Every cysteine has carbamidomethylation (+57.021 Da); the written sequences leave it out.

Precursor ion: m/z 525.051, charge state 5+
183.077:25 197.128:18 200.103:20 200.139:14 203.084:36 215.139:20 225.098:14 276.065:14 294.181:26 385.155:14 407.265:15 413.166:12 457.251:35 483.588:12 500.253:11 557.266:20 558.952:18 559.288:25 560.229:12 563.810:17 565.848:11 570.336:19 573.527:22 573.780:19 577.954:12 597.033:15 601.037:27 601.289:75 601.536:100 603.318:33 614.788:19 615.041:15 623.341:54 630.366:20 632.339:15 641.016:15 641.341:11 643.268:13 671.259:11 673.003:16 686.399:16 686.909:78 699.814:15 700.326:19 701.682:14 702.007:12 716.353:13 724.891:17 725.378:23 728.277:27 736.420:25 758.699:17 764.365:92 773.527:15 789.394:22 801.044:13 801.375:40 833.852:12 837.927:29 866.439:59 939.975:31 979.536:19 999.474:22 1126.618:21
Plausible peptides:
1. MAQGMSHFGPEANHFDKISELFK: almost certain, 99%
Modified residues: none
Theoretical neutral mass: 2620.2203 Da
Share of listed intensity explained: 37%
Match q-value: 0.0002
Source protein: Phosphoribulokinase (JAZ07_12800, A0A9E4KE05)
Residues: 56-78
Neutral mass: 2620.219 Da
Labelled peaks: [(764.37, "y20+++"), (866.44, "y15++"), (623.34, "y5+"), (203.08, "b2+"), (939.98, "y16++"), (837.93, "y14++"), (294.18, "y2+"), (736.42, "y6+"), (559.29, "y14+++ iso1"), (789.39, "y13++"), (1126.62, "y9+"), (979.54, "y8+"), (558.95, "y14+++"), (563.81, "y9++"), (724.89, "y12++"), (407.27, "y3+"), (632.34, "y10++"), (701.68, "y18+++"), (577.95, "y15+++"), (483.59, "y12+++"), (671.26, "b13-NH3++")]

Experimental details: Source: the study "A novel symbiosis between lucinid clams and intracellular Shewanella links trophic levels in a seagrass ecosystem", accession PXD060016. The enzyme used for digestion was trypsin. Run on Q Exactive HF, fragmented with HCD.